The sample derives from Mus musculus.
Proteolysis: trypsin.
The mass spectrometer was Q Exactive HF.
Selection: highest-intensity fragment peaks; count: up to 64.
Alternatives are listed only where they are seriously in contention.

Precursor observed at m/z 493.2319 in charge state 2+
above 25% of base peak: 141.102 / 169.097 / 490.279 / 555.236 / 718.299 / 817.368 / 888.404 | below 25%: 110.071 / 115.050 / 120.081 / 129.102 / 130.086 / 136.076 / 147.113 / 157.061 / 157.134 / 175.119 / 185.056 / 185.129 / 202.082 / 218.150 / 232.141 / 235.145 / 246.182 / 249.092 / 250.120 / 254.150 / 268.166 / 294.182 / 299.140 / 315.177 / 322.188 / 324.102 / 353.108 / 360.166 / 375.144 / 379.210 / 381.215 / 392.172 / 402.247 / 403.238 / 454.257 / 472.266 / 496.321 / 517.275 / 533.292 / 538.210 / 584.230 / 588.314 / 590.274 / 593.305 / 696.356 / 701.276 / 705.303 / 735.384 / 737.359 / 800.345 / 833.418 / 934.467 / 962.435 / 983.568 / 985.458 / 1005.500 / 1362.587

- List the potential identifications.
  PAVYYC[Carbamidomethyl]GR
Reliability: very high, 99%

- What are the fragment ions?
  136.076: immonium Y, 141.102: a2, 169.097: b2, 175.119: y1, 232.141: y2, 268.166: b3, 324.102: internal-YC[Carbamidomethyl], 375.144: y3-NH3, 392.172: y3, 538.210: y4-NH3, 555.236: y4, 701.276: y5-NH3, 718.299: y5, 800.345: y6-NH3, 817.368: y6, 888.404: y7, 985.458: p

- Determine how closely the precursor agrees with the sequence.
  Calculated m/z: 493.2316; error: +0.5 ppm.